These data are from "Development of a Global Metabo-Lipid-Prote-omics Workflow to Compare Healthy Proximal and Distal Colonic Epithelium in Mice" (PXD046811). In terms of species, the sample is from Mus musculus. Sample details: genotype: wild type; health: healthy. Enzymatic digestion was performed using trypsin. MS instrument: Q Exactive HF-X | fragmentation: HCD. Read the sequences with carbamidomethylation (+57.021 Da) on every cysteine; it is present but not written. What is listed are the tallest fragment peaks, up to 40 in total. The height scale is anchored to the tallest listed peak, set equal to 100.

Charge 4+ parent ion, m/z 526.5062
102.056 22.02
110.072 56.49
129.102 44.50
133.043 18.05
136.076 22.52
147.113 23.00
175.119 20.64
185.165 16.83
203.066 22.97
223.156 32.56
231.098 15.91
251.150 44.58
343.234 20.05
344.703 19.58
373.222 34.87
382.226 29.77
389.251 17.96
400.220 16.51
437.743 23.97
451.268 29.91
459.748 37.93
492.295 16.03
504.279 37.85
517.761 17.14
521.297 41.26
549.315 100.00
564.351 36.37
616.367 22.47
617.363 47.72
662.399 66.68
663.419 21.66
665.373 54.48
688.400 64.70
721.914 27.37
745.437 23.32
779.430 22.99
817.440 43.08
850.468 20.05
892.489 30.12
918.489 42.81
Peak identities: y1 +R (175.119) | y7 (688.400) | y7++ (344.703) | y8 +G (745.437) | y8++ (373.222) | y9++ +E (437.743) | imm E (102.056)
ID: ALDGPEQM[Oxidation]ELEEGKAGSGLR
Confidence: uncertain, 60%
Observed mass: 2101.996 Da
Probable co-eluting peptide: HLAGLGLTEAIDKNK, charge 3, m/z 527.30; its peaks: y1 (147.113) | b2 (251.150) | y3 (389.251) | b5 (492.295) | y4 (504.279) | b6 (549.315) | y5 (617.363) | b7 (662.399) | y7 (817.440) | b9 (892.489) | y8 (918.489)